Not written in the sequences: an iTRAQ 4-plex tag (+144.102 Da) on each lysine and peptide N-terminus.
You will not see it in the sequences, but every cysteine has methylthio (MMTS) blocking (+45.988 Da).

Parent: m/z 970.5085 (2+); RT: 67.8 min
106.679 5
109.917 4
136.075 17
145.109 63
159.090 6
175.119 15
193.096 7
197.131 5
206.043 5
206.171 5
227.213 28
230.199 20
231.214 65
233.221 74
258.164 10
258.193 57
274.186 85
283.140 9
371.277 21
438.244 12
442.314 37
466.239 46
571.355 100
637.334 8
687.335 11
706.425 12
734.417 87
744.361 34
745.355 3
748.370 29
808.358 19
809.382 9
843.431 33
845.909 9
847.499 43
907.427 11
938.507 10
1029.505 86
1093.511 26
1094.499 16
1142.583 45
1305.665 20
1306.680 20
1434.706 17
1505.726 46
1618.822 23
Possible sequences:
#1 IIAEYIWVGGTGM[+15.9949]DVR	0.99
Modified residues: oxidation on M13; Precursor error: +1.5 ppm; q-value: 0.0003; Precursor neutral mass: 1939.002 Da; Order not fixed by the main ion series: G9-D14
What each peak is: 175.119 y1, 274.186 y2, 808.358 y8, 907.427 y9, 1093.511 y10, 258.193 b1, 371.277 b2, 442.314 b3, 571.355 b4, 734.417 b5, 847.499 b6, 687.335 y7-64, 744.361 y8-64, 843.431 y9-64, 1029.505 y10-64, 1142.583 y11-64, 1505.726 y14-64, 1618.822 y15-64, 230.199 a1, 706.425 a5, 938.507 prec-64(2+), 136.075 imm. Y, 159.090 imm. W, 145.109 whole tag

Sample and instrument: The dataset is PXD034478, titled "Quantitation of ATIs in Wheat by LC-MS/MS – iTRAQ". Species listed for the study: Triticum aestivum and Triticum turgidum subsp. durum. Experimental condition: material: wholemeal flour (grain); extract: total extractable protein (50% 1-propanol, Tris-HCl, DTT), tryptic peptides; itraq mix: control cultivar (114, 116) and ATI-silenced line (115, 117). enzyme=trypsin. MS instrument: Q Exactive HF.